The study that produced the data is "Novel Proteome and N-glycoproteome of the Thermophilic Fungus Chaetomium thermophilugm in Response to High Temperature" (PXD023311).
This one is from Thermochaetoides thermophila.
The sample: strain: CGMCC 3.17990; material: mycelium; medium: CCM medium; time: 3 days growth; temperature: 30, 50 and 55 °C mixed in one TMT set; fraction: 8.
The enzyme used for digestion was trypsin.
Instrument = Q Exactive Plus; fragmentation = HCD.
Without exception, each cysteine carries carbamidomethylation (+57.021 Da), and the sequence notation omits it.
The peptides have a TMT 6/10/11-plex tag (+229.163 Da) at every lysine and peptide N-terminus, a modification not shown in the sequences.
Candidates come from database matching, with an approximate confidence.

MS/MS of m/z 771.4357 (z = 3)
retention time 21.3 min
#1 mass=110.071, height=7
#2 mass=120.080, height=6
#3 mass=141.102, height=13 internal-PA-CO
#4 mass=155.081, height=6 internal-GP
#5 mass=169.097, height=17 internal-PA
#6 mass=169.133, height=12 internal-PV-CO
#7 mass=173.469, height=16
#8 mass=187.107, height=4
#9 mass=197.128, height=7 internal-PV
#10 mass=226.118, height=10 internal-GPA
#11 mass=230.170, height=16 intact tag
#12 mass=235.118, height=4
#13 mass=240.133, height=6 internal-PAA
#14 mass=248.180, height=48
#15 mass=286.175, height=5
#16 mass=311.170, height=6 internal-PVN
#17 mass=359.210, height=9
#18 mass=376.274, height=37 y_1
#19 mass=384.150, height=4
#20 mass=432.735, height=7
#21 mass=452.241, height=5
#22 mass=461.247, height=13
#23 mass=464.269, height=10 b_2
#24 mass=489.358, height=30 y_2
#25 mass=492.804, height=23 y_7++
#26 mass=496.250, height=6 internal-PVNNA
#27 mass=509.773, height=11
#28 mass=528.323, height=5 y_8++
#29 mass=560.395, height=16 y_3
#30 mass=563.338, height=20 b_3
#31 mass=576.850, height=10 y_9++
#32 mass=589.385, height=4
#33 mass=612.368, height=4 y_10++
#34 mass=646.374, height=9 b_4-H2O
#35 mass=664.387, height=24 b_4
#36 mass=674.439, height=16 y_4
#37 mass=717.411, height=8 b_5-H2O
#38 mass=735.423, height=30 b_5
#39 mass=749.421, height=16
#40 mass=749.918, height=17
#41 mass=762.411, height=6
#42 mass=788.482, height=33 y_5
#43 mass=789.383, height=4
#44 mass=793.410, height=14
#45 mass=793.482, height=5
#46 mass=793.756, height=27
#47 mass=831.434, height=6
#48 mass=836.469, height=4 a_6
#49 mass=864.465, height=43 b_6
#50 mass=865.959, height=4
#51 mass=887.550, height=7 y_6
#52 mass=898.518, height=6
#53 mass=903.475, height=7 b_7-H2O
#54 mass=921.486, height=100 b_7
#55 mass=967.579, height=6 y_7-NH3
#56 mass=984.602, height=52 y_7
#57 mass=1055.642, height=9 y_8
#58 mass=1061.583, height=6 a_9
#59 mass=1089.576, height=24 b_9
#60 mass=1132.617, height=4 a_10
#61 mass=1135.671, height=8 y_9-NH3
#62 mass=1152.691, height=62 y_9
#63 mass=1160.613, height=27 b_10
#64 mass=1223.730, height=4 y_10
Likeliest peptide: AYVTAEGPAAPAPVNNALK
Estimated confidence: 99%
Molecular formula: C99[13C]8H172N24[15N]2O30
Bonds covered: 16 of 18
Protein: Putative short-chain protein (CTHT_0010790, G0S0P8)
Position in protein: 262-280
Taxon: Chaetomium thermophilum
Measured neutral mass: 2311.285 Da